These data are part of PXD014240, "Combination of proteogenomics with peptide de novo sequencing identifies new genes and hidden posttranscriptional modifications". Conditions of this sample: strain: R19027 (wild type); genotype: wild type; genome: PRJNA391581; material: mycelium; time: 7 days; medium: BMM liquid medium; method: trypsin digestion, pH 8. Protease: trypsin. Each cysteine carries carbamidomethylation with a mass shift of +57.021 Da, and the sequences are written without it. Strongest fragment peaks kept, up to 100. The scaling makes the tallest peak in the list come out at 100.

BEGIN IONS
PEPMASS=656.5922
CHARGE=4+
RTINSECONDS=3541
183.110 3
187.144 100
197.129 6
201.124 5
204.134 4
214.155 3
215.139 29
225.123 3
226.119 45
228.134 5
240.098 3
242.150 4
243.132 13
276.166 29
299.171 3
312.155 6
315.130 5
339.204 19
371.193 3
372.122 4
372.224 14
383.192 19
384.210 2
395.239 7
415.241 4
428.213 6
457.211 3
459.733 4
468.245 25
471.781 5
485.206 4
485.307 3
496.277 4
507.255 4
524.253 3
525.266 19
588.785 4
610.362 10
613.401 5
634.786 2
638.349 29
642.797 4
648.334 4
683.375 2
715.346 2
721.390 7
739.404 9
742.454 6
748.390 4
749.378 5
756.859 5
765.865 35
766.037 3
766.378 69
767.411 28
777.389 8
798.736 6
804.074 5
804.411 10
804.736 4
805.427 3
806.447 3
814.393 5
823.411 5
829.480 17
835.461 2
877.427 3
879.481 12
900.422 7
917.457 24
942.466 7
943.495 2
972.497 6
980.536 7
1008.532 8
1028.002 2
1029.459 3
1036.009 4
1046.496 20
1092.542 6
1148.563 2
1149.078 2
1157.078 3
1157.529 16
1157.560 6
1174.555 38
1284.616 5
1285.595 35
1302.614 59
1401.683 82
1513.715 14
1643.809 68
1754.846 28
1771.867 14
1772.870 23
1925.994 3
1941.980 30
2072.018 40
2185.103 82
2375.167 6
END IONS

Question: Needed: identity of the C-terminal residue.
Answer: R, that is, arginine.

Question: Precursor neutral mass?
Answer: Mass (neutral) 2622.340 Da, computed as (m/z − 1.00728) × 4.

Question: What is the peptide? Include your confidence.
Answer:
  TIPQLEGLQIEVQQEGQGNRETR (near certain, 99%)

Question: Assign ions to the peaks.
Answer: a2 (187.144), b2-H2O (197.129), int. QL-CO (214.155), b2 (215.139), int. LE-H2O (225.123), int. PQ (226.119), int. VQ (228.134), int. QL (242.150), int. LE (243.132), y2 (276.166), int. GLQ (299.171), int. QEG (315.130), int. IPQ (339.204), int. QLE (371.193), int. QLEG (428.213), int. GNRE (457.211), int. PQLE (468.245), int. PQLEG (525.266), int. PQLEGL (638.349), y6-NH3 (715.346), b7-H2O (721.390), b7 (739.404), y13-H2O++ (756.859), y13++ (765.865), b8-NH3 (835.461), y15-H2O++ (877.427), y8-NH3 (900.422), y8 (917.457), b9 (980.536), y18++ (1036.009), y9 (1046.496), y10-NH3 (1157.529), y10 (1174.555), y11-NH3 (1285.595), y11 (1302.614), y12 (1401.683), y14 (1643.809), y15-NH3 (1754.846), y15 (1771.867), y15 iso1 (1772.870), y17 (1941.980)